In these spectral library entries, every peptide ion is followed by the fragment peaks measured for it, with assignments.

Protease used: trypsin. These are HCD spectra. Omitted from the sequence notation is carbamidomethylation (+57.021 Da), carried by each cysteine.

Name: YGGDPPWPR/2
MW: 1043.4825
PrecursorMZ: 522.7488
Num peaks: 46
110.072 2
119.049 4
120.081 3
129.102 4
136.076 66 Y immonium
148.076 6
158.092 2 y1-NH3
159.092 2 W immonium
173.129 2
175.119 6 y1
186.124 2
193.097 6 a2
197.092 2
201.124 3
212.140 2
214.612 4
214.629 7
214.640 4
215.103 2
221.092 15 b2
232.141 3
233.092 1
255.145 4 y2-NH3
268.166 3
272.172 11 y2
278.114 6 b3
278.156 7 y4^2+
284.140 2 internal PW
296.161 2
326.682 14 y5^2+
361.183 2
381.192 3 internal PPW
393.141 5 b4
458.251 4 y3
474.267 2
496.254 3
555.304 22 y4
592.322 3
602.325 3
634.346 2
635.331 6 y5-NH3
652.357 100 y5
713.359 3
730.384 6
831.459 3
881.426 5 y8
Confidence in the match: 0.99

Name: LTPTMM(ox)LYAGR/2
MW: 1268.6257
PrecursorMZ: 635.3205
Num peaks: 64
110.072 4
120.081 23
125.108 4
129.103 10
130.087 5
136.076 7 Y immonium
141.102 3
142.123 14
147.113 8
152.107 10
158.093 6 y1-NH3
169.098 4
169.134 5
171.113 24 internal TP-CO
175.119 19 y1
181.098 13 internal TP-H2O
186.124 20
187.072 5
187.144 28 a2
199.108 20 internal TP
201.124 5
215.114 4 y2-NH3
215.139 12 b2
218.150 5
219.113 4
232.141 100 y2
254.150 3
262.087 4
303.178 12 y3
312.138 6
329.156 6
330.143 7
347.168 14
365.219 4
377.182 3
401.179 6
413.184 3
429.206 4 y7^2+
452.251 9
466.242 23 y4
477.184 7 internal PTMM(ox)
496.256 11 y9-CH4SO^2+
528.255 37 y9^2+
579.328 25 y5
618.299 4
651.278 6
662.364 18 y6-CH4SO
726.361 20 y6
773.358 5
793.404 32 y7-CH4SO
837.355 7
857.401 22 y7
874.407 7
894.452 28 y8-CH4SO
904.431 6
907.469 4
916.472 4
938.403 4
958.450 22 y8
968.433 6
991.504 50 y9-CH4SO
993.493 8
1055.503 21 y9
1057.493 6
Confidence in the match: 0.98

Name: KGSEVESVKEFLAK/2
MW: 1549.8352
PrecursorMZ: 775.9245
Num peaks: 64
129.102 72 y1-H2O
130.086 22 y1-NH3
147.113 43 y1
175.119 22
200.140 14 y2-H2O
201.123 13 y2-NH3
212.103 13
213.287 13
213.300 36
216.098 21
218.150 56 y2
248.160 16
254.150 20
282.145 22
319.197 12
326.146 13
331.235 23 y3
335.704 12
365.182 43
383.193 17
402.199 16 b4
433.764 39
473.272 19 a5
478.302 35 y4
482.262 22
501.267 20 b5
518.298 12 internal KEFL
528.265 28
537.278 16 b10^2+
589.335 18 y5-H2O
596.815 11
607.343 15 y5
610.811 15 b11^2+
629.328 11
630.306 25 b6
653.359 23
670.401 14
688.876 14
689.376 16
703.374 11
711.877 30 y13^2+
717.342 12 b7
735.441 19 y6
766.919 31 precursor-H2O^2+
767.417 37 precursor-NH3^2+
788.417 12 a8
798.399 12 b8-H2O
816.410 43 b8
833.436 27
844.418 14
866.520 30
921.541 30 y8
944.520 15
958.465 14
960.968 23
992.965 17
1050.586 32 y9
1055.517 100
1073.549 12 b10
1149.651 19 y10
1220.615 22 b11
1333.699 21 b12
1404.729 12 b13
1422.747 17 y13
Confidence in the match: 0.99

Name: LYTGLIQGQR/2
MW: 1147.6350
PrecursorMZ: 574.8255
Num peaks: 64
101.071 7 Q immonium
102.056 7
110.072 30
120.081 29
129.103 53
130.087 16
136.076 100 Y immonium
143.118 9
147.113 22
155.082 8
159.077 6 internal TG
171.077 8
171.149 8
173.093 12
175.119 31 y1
183.114 8
185.165 35
187.108 11
187.145 9
197.129 8
199.181 12
200.140 12
201.087 10
201.124 11
213.160 9
215.140 10
218.150 10
226.119 6
228.134 7
242.150 7 internal IQ
244.166 11
249.160 62 a2
258.109 6
265.119 4 internal YT
272.161 9 internal TGL
277.155 17 b2
360.200 20 y3
365.219 12
367.125 9
385.137 6
422.207 13
460.230 12
471.231 8 y4-NH3
480.246 8
488.258 35 y4
509.279 6 y9-H2O^2+
521.275 7
565.799 9
581.293 20
601.342 45 y5
634.360 14
680.363 13
714.426 10 y6
747.382 7
756.623 8
771.447 51 y7
793.366 10
799.373 11
809.404 11
872.496 97 y8
882.478 9
920.437 15
937.464 11
1035.561 10 y9
Confidence in the match: 0.99